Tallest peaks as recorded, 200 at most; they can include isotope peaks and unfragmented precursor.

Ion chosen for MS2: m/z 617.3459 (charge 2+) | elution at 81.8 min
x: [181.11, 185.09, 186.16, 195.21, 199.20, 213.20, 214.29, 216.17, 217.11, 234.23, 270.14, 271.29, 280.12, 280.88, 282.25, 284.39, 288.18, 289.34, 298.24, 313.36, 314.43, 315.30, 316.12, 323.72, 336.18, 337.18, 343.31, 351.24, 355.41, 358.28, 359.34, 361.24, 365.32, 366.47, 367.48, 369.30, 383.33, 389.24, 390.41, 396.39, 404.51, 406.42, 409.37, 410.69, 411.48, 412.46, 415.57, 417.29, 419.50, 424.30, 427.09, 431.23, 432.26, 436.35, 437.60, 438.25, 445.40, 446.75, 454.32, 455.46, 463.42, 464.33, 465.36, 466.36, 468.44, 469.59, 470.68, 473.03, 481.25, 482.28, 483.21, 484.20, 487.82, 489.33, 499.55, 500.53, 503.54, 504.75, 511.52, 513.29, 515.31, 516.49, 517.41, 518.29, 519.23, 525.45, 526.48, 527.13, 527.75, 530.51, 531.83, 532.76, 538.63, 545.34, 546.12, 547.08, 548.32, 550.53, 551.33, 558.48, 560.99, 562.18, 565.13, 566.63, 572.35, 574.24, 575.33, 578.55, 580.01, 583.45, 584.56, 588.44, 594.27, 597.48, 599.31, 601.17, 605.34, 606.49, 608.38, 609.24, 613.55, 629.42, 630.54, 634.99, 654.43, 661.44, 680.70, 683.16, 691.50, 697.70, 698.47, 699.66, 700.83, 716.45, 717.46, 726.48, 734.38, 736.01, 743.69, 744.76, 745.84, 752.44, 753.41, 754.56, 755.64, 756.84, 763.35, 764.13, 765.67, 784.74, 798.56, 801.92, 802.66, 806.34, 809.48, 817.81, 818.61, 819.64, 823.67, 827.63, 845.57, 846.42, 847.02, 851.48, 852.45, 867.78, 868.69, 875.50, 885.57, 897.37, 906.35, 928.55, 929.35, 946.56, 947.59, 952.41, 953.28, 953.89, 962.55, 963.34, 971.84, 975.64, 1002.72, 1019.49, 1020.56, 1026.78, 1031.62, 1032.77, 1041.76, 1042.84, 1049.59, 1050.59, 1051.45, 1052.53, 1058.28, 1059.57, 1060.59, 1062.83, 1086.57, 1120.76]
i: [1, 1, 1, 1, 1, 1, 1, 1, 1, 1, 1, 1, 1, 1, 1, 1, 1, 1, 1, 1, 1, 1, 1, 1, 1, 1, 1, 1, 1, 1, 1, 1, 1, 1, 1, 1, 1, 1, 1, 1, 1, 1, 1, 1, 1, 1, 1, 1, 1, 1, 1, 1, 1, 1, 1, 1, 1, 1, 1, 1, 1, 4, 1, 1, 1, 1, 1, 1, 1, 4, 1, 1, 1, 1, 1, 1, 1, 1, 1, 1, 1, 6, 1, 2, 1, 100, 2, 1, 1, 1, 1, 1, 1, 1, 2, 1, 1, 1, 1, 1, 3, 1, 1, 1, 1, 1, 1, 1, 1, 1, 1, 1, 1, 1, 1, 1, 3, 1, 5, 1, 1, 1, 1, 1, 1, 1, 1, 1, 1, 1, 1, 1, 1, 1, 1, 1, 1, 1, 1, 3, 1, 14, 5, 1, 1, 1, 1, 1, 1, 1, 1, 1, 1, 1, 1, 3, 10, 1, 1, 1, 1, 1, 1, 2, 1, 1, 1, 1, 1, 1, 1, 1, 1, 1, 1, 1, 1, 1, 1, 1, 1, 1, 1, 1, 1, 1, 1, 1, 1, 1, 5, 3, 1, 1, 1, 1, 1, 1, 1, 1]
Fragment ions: y5 at 605.34, y6 at 752.44, y9 at 1049.59, y9++ at 525.45, y10++ at 560.99, b5 at 482.28, y9-H2O++ at 516.49, b5-H2O at 464.33, parent-H2O++ at 608.38, b5-H2O M+1 at 465.36, b5 M+1 at 483.21, y5 M+1 at 606.49, y6 M+1 at 753.41, y9 M+1 at 1050.59
Top candidate: IAPTVFSETLR (0.99)
Elemental formula: C56H92N14O17
Calculated monoisotopic mass: 1232.6765 Da
Mass error: +0.6 ppm
Cleavages seen: 4 of 10
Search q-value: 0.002
Species: Thermaerobacillus caldiproteolyticus
Observed mass: 1232.677 Da
Cleavage: one end was not made by the enzyme
Order not shown by the fragments: P3-V5, S7-R11

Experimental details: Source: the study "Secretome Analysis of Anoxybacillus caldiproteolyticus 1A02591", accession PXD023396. Organism of origin: Thermaerobacillus caldiproteolyticus. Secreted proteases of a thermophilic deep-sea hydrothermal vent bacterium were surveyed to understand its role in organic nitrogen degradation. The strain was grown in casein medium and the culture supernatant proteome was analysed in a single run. Culture supernatant after 12 h at 55°C in casein medium; proteins precipitated with TCA/acetone, denatured in guanidine-HCl, reduced, alkylated, trypsin digested, ZipTip C18 desalted; LC-MS/MS on LTQ Orbitrap Elite. Experimental condition: strain: 1A02591; material: culture supernatant (secretome); medium: casein medium (0.3% casein, 0.2% yeast extract, artificial seawater, pH 7.5); time: 12 h growth at 55°C; extract: TCA/acetone precipitated proteins, trypsin digest; genome: JAEILW000000000. Enzymatic digestion was performed using trypsin. Precursors were fragmented using CID; instrument: LTQ Orbitrap Elite. Fragment tolerance: 0.5 m/z.